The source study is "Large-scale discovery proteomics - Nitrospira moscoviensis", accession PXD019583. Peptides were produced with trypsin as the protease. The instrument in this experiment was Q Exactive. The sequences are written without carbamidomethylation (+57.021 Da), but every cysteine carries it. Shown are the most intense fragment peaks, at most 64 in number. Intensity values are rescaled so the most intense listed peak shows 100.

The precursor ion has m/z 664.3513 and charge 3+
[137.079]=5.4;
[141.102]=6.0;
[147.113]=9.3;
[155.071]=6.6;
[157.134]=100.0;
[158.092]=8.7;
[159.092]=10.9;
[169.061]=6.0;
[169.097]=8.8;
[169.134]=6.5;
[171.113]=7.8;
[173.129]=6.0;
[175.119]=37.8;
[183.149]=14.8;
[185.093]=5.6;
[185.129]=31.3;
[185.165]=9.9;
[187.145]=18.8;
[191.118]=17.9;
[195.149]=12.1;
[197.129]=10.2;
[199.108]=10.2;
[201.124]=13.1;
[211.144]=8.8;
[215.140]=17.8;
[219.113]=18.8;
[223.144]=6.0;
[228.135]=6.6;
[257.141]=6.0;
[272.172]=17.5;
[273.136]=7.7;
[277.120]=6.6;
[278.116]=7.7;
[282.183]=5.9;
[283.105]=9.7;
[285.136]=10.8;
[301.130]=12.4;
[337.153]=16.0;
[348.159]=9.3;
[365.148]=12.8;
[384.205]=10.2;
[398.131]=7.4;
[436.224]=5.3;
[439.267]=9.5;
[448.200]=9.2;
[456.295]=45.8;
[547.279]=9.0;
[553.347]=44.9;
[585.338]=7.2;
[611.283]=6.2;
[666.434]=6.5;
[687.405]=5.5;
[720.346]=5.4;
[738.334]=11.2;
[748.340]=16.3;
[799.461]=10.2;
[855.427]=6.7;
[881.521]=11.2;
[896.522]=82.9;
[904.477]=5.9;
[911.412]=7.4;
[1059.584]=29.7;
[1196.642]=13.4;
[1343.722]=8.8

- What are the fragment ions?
  y1 +R = 175.119; y4 +PAL = 456.295; y5 +E = 585.338; y7 +TL = 799.461; y8 +P = 896.522; y9 +Y = 1059.584; y10 +H = 1196.642; y11 +F = 1343.722; b2 +AL = 185.129; y1-NH3 = 158.092; y4-NH3 = 439.267; a2 = 157.134; internal-PA-CO = 141.102; internal-PA = 169.097; internal-PT-CO = 171.113; internal-LS-CO = 173.129; internal-TL-CO = 187.145; internal-TL-H2O = 197.129; internal-PT = 199.108; internal-LS = 201.124; internal-TL = 215.140; internal-FH-CO = 257.141; internal-HY-CO = 273.136; internal-GGY = 278.116; internal-PAL = 282.183; internal-FH = 285.136; internal-HY = 301.130; internal-SGGY = 365.148; internal-VFH = 384.205; internal-FHY = 448.200

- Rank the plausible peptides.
  ALSGGYVFHYPTLEPALR
Match confidence: 0.99

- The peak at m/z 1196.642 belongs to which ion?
  The signal at m/z 1196.642 corresponds to y10, namely the last 10 residues (HYPTLEPALR), charge 1+.